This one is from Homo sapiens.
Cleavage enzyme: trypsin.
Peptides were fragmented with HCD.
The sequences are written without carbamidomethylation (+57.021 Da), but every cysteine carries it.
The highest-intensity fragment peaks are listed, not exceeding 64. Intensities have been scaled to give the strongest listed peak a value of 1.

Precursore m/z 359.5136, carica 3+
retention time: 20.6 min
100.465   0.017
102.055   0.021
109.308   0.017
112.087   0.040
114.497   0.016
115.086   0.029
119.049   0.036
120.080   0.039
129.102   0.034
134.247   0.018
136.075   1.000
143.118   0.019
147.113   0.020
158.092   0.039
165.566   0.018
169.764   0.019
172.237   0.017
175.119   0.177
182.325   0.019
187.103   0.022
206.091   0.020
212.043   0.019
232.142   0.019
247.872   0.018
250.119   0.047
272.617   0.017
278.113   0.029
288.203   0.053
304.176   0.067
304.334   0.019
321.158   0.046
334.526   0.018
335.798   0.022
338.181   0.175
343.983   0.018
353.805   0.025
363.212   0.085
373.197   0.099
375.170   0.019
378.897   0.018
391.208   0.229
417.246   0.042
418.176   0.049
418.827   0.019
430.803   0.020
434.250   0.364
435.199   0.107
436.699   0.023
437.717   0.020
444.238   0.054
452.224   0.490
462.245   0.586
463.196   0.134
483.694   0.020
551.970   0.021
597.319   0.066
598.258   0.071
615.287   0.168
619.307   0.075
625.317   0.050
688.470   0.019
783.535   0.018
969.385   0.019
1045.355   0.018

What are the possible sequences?
RFSAYNYR (firm, 99%)

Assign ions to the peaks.
m/z 112.09: Imm-R-NH3
m/z 120.08: Imm-F
m/z 136.08: Imm-Y
m/z 158.09: y1-NH3
m/z 175.12: y1
m/z 187.10: b3-H2O++
m/z 250.12: internal YN-CO
m/z 278.11: internal YN
m/z 304.18: b2
m/z 321.16: y2-NH3
m/z 338.18: y2
m/z 363.21: a3
m/z 373.20: b3-H2O
m/z 391.21: b3
m/z 434.25: a4
m/z 435.20: y3-NH3
m/z 444.24: b4-H2O
m/z 452.22: y3
m/z 462.25: b4
m/z 598.26: y4-NH3
m/z 615.29: y4

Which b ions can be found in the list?
b2, b3 and b4.

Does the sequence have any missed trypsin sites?
1 missed, following R1.

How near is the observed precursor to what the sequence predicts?
Calculated m/z 359.5139 implies an error of -0.9 ppm.